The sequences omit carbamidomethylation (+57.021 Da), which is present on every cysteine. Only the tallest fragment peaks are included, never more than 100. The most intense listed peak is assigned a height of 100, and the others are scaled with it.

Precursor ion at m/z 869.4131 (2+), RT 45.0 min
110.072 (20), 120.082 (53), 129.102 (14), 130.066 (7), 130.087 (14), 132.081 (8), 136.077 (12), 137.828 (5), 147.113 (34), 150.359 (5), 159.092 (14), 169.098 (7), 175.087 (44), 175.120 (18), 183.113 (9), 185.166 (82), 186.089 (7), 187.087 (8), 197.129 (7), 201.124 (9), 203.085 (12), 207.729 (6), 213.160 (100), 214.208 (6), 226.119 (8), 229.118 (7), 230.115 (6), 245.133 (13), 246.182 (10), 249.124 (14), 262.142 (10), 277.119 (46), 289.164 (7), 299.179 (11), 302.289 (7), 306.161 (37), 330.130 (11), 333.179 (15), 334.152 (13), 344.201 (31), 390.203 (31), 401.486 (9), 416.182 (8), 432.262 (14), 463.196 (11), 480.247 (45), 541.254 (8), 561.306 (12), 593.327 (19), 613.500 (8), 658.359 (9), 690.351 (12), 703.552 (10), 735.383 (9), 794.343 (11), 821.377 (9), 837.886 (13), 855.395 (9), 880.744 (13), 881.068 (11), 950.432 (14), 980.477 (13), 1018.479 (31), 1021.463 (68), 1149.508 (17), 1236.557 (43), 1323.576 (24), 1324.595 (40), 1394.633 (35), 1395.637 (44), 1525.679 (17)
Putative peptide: VLMASSQAEMEEWVK
Reliability: 99%
Formula: C75H120N18O25S2
Monoisotopic mass: 1736.8113 Da
Explained intensity: 46%
Backbone bonds with an ion: 12 of 14
From protein: Rho GTPase-activating protein 25 (ARHGAP25, P42331)
Protein positions: 130-144
Neutral mass: 1736.812 Da
Residues the ladder does not order: V1-L2, S6-Q7
Ions assigned:
ion	m/z
y1-H2O	129.102
y1-NH3	130.087
y1	147.113
W immonium	159.092
a2	185.166
int(MA)	203.085
b2	213.160
int(LM)	245.133
y2	246.182
b3	344.201
int(SQAE)	416.182
y3	432.262
y4	561.306
y5	690.351
y6	821.377
y7	950.432
y8	1021.463
y10	1236.557
y11	1323.576
y12	1394.633
y12 M+1	1395.637
y13	1525.679

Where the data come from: The sample derives from Homo sapiens. Fragmentation was carried out by HCD.